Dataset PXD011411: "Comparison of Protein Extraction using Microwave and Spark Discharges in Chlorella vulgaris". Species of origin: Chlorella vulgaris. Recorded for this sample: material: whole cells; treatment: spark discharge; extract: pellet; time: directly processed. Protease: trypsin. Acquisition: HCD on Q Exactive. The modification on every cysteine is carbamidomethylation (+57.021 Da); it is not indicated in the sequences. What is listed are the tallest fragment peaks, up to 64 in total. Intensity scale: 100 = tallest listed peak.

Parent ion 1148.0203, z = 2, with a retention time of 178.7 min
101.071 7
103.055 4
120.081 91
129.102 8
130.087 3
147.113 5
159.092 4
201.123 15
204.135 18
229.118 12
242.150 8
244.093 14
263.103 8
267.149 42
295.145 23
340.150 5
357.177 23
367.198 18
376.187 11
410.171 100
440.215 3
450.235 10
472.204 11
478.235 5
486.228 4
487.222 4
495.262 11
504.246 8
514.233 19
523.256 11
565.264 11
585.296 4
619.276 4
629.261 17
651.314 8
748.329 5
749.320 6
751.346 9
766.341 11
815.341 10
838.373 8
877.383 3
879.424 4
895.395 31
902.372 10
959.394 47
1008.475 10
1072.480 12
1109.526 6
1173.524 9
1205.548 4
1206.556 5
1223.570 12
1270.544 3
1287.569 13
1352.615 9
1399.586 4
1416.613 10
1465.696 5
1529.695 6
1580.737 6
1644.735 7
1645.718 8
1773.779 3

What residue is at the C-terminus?
Lysine (K)

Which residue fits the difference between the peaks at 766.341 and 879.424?
Difference 113.083, in line with leucine or isoleucine (L/I) (residue mass 113.084).

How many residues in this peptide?
19 amino acid residues.

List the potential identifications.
{"FFDLQDLENTIGSWDM[+15.9949]YGK": "confident, 99%"}

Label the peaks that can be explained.
101.07 imm. Q, 120.08 imm. F, 129.10 y1-18, 130.09 y1-17, 147.11 y1, 159.09 imm. W, 201.12 internal DL-28, 204.14 y2, 229.12 internal DL, 242.15 internal LQ, 244.09 internal QD, 263.10 internal FD, 267.15 a2, 295.15 b2, 357.18 internal DLQ, 367.20 y3, 376.19 internal FDL, 410.17 b3, 450.24 y4-64, 472.20 internal DLQD, 495.26 a4, 504.25 internal FDLQ, 514.23 y4, 523.26 b4, 565.26 y5-64, 629.26 y5, 651.31 b5, 748.33 b6-18, 749.32 b6-17, 751.35 y6-64, 766.34 b6, 815.34 y6, 838.37 y7-64, 879.42 b7, 895.40 y8-64, 902.37 y7, 959.39 y8, 1008.48 b8, 1072.48 y9, 1109.53 y10-64, 1173.52 y10, 1205.55 b10-18, 1223.57 b10, 1270.54 y11-17, 1287.57 y11, 1352.62 y12-64, 1399.59 y12-17, 1416.61 y12, 1465.70 y13-64, 1529.70 y13, 1644.74 y14

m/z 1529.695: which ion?
m/z 1529.695 is labelled y13, which refers to the last 13 residues (LENTIGSWDMYGK), charge 1+.

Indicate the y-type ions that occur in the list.
y1, y2, y3, y4, y5, y6, y7, y8, y9, y10, y11, y12, y13 and y14.

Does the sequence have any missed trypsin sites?
No, none.

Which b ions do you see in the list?
b2, b3, b4, b5, b6, b7, b8 and b10.